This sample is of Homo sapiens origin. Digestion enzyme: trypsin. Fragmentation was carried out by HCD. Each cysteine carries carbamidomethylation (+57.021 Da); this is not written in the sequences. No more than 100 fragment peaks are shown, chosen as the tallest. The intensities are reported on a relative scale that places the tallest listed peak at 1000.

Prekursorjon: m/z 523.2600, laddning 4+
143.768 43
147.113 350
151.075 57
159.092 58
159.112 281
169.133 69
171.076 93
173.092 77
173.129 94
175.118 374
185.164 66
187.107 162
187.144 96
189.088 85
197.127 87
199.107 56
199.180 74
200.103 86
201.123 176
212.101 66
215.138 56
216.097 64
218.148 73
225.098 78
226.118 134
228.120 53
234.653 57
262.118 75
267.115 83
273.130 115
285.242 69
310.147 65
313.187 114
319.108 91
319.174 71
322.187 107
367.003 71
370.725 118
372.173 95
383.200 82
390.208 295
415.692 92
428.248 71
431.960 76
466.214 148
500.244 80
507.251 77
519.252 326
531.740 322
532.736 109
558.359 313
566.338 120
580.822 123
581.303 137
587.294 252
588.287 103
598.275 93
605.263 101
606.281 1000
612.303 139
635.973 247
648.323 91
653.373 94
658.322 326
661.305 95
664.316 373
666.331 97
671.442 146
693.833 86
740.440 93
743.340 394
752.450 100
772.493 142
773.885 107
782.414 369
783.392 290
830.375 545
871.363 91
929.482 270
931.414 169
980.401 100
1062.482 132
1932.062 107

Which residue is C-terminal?
Arginine, i.e. R.

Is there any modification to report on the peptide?
None.

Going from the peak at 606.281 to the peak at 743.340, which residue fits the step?
A difference of 137.059 is observed; it matches histidine (H), residue mass 137.059.

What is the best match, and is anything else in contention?
VSLRAPQEFMTSHSEAGSR
Assignment confidence: almost certain

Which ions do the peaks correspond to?
y6 (606.281), y8 (830.375), y7 (743.340), y1 (175.118), y18(3+) (664.316), y5 (519.252), y10(2+) (531.740), y4 (390.208), a2 (159.112), y9 (931.414), b2 (187.107), y9(2+) (466.214), y11(2+) (605.263), b7 (752.450), y7(2+) (372.173), y8(2+) (415.692), y3 (319.174), internal AGS (216.097)

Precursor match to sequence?
With a calculated m/z of 523.2575, the error comes to +4.7 ppm.

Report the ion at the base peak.
The peak at m/z 606.281 belongs to y6, i.e. the last 6 residues (SEAGSR), charge 1+.

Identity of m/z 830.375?
It is y8 at m/z 830.375: the last 8 residues (SHSEAGSR), charge 1+.